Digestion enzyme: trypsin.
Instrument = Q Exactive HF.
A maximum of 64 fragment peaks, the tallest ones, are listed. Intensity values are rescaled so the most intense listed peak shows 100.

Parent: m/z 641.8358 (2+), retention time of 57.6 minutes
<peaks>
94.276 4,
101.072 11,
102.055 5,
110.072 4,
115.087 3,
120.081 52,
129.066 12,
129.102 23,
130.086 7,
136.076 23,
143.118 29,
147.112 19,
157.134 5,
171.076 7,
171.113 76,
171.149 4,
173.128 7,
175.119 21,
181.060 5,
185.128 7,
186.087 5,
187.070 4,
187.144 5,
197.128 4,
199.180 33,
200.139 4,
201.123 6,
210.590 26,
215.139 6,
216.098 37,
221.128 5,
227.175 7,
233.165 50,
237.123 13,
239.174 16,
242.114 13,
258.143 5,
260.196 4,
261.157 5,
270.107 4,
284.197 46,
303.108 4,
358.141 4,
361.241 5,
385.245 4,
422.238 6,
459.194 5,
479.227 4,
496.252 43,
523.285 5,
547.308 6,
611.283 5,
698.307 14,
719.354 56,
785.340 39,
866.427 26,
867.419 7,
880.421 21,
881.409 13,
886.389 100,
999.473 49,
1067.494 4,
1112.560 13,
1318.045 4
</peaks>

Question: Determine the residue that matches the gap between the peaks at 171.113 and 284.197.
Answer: For a gap of 113.084, the match is leucine or isoleucine (L/I), with residue mass 113.084.

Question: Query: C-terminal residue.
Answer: That is arginine (R).

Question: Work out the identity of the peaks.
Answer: y8 (886.389) | b2 (171.113) | y9 (999.473) | b3 (284.197) | y4 (496.252) | y7 (785.340) | internal II-CO (199.180) | a2 (143.118) | Imm-Y (136.076) | y1 (175.119) | y6 (698.307) | y10 (1112.560) | internal AI (185.128) | internal II (227.175) | internal IT (215.139) | y5 (611.283) | internal IT-CO (187.144) | internal AI-CO (157.134) | internal IT-H2O (197.128) | y4-NH3 (479.227)

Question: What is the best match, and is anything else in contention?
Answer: VAIITSSDTGYR
Confidence: 0.99
Lower-ranked matches: nothing close